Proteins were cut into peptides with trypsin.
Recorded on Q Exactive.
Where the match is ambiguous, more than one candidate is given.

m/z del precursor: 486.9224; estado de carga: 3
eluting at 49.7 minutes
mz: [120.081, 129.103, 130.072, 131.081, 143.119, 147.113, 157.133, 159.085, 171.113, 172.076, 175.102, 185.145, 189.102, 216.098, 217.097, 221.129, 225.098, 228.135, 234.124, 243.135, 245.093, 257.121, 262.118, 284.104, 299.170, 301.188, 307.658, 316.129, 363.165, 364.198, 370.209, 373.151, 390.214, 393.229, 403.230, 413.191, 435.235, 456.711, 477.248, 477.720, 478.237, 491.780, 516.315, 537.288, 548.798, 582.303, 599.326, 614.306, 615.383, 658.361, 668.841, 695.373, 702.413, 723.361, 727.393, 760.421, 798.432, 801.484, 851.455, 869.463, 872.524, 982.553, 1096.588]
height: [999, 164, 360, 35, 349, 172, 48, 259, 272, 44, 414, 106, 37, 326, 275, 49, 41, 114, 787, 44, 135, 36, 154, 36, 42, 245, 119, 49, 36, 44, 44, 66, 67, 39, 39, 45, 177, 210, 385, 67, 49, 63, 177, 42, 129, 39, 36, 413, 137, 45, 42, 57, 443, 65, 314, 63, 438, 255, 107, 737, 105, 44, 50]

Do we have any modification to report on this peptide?
No, none.

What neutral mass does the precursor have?
M = (m/z − 1.00728) × 3 = 1457.745 Da.

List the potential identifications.
NFTGGIAALHSGWK, very strong

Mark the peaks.
y1: 147.113
y3: 390.214
y4: 477.248
y5: 614.306
y5++: 307.658
y6: 727.393
y6++: 364.198
y7: 798.432
y8: 869.463
y8++: 435.235
y9: 982.553
y9++: 491.780
y11: 1096.588
y11++: 548.798
y12++: 599.326
b2: 262.118
b3: 363.165
y1-H2O: 129.103
y8-H2O: 851.455
b2-NH3: 245.093
a2: 234.124
internal-GI-CO: 143.119
internal-GI: 171.113
internal-TGG: 216.098
internal-HS: 225.098
internal-GGI: 228.135
internal-GGIA: 299.170
internal-AALH: 393.229
immonium F: 120.081

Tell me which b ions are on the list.
b2 and b3.

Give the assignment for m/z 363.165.
The identity of the m/z 363.165 peak is b3: the first 3 residues (NFT), charge 1+.

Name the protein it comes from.
Ubiquinone/menaquinone biosynthesis C-methyltransferase UbiE (ubiE, Q576Q0), residues 255 to 268.